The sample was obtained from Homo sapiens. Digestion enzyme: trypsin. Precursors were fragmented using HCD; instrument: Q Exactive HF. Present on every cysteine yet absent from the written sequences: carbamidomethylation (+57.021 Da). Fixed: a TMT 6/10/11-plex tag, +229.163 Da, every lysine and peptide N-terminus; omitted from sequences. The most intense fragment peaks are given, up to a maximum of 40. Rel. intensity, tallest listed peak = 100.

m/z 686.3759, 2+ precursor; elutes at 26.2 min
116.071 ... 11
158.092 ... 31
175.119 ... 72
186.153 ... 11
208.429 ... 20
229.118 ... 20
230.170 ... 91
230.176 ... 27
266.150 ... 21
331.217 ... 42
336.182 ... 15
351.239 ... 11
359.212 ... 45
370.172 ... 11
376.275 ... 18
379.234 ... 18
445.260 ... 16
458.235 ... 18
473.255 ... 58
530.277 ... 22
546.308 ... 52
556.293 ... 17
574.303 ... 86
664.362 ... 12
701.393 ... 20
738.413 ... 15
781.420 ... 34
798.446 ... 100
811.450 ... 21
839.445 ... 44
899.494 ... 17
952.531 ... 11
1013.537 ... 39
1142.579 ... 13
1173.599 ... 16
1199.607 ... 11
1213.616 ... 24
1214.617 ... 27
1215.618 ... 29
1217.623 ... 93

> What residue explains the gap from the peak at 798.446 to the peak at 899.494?
A residue mass of 101.048, that of threonine (T), matches the observed gap of 101.048.

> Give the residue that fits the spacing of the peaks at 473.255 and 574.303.
A difference of 101.048 is observed; it matches threonine (T), residue mass 101.048.

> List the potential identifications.
1. ENTPPALSGTR, 99%

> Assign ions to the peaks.
m/z 158.092: y1-NH3
m/z 175.119: y1
m/z 230.170: intact tag
m/z 266.150: internal-PPA
m/z 331.217: a1
m/z 359.212: b1
m/z 379.234: internal-PPAL
m/z 445.260: a2
m/z 473.255: b2
m/z 546.308: a3
m/z 556.293: b3-H2O
m/z 574.303: b3
m/z 701.393: y7
m/z 781.420: y8-NH3
m/z 798.446: y8
m/z 811.450: a6
m/z 839.445: b6
m/z 899.494: y9
m/z 952.531: b7
m/z 1013.537: y10

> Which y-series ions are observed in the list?
y1, y7, y8, y9 and y10.

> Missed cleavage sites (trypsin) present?
Missed sites: 0.

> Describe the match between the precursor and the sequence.
The expected m/z is 686.3751, making the error +1.1 ppm.

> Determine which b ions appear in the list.
b1, b2, b3, b6 and b7.